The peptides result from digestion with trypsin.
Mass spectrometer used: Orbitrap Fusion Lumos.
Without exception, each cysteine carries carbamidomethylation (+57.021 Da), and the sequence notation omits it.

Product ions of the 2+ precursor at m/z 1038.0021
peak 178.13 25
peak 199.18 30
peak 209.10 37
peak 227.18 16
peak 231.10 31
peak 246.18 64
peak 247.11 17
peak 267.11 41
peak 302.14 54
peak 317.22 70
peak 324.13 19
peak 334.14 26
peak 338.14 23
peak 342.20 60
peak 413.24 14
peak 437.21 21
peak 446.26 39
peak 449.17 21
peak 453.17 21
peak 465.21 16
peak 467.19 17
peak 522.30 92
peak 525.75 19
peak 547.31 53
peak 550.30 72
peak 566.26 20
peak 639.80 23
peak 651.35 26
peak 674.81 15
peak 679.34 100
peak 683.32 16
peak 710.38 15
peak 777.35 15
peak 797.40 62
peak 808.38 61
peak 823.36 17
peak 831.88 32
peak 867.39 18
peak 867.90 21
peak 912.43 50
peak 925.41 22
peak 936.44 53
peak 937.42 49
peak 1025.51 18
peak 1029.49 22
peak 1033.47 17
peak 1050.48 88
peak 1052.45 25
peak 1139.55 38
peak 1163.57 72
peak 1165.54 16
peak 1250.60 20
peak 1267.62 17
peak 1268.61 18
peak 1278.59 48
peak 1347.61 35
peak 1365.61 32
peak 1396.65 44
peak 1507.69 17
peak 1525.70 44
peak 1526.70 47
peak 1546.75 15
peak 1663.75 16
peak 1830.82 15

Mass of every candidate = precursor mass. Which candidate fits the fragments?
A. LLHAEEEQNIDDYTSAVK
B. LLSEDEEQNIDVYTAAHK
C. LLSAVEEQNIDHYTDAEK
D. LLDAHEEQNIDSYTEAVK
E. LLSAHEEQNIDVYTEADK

D (LLDAHEEQNIDSYTEAVK). Matched ions (b and y): 3 for A, 1 for B, 1 for C, 27 for D and 5 for E.

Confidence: 0.99
Peak annotations: y2+ 246.18, y3+ 317.22, y4+ 446.26, y5+ 547.31, y7+ 797.40, y8+ 912.43, y9+ 1025.51, y10+ 1139.55, y11+ 1267.62, y12+ 1396.65, y13+ 1525.70, y14++ 831.88, y15++ 867.39, b2+ 227.18, b3+ 342.20, b4+ 413.24, b5+ 550.30, b6+ 679.34, b7+ 808.38, b8+ 936.44, b9+ 1050.48, b9++ 525.75, b10+ 1163.57, b11+ 1278.59, b11++ 639.80, b12+ 1365.61, b12++ 683.32, y11-NH3+ 1250.60, y13-H2O+ 1507.69, y16-H2O+ 1830.82, b9-NH3+ 1033.47, b12-H2O+ 1347.61, b12-NH3++ 674.81, a2+ 199.18, a5+ 522.30, a6+ 651.35, p-NH3++ 1029.49, int. AH 209.10, int. TE 231.10, int. HE 267.11, int. TEA 302.14, int. DAH 324.13, int. AHE 338.14, int. LDAH 437.21, int. DAHE 453.17, int. AHEE 467.19, y15++ iso1 867.90, y13+ iso1 1526.70